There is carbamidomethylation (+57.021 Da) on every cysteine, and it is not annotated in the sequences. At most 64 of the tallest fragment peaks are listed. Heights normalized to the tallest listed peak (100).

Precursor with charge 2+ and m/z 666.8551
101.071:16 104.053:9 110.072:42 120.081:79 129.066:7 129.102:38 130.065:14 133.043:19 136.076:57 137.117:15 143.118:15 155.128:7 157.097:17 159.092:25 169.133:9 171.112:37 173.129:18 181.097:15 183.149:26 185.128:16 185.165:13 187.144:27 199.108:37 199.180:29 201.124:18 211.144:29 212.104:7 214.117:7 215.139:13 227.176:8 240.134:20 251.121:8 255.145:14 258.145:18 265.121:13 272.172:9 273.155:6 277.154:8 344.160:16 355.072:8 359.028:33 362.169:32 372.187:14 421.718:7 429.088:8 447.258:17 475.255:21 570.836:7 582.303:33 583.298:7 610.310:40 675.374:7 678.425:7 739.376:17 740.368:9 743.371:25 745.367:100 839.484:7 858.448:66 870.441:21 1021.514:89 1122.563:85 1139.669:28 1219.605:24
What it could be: {"IPTYIYYFPR": 0.99}
Modifications: none
Formula: C68H93N13O15
Share of listed intensity explained: 56%
Species: Homo sapiens
Residues the ladder does not order: Y7-F8, P9-R10
Fragment matches: {"y2": 272.172, "y4": 582.303, "y5": 745.367, "y6": 858.448, "y7": 1021.514, "y8": 1122.563, "y9": 1219.605, "y9(2+)": 610.310, "b2": 211.144, "b4": 475.255, "y2-NH3": 255.145, "a2": 183.149, "a4": 447.258, "int(PT-CO)": 171.112, "int(PT-H2O)": 181.097, "int(PT)": 199.108, "int(YI)": 277.154, "int(PTY-H2O)": 344.160, "int(PTY)": 362.169, "Imm-F": 120.081, "Imm-Y": 136.076}

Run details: Organism of origin: Homo sapiens. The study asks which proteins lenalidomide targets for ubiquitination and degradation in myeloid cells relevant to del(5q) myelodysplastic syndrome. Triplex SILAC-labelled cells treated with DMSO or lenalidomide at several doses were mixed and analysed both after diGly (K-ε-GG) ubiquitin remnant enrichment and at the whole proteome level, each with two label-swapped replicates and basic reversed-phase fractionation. Experimental condition: extract: diGly (K-epsilon-GG) ubiquitin remnant enrichment; method: triplex SILAC (light/medium/heavy), basic reversed-phase fractionation, Q Exactive; silac mix: light DMSO, medium lenalidomide 1 uM, heavy lenalidomide 10 uM; fraction: 5. Peptides were fragmented with HCD.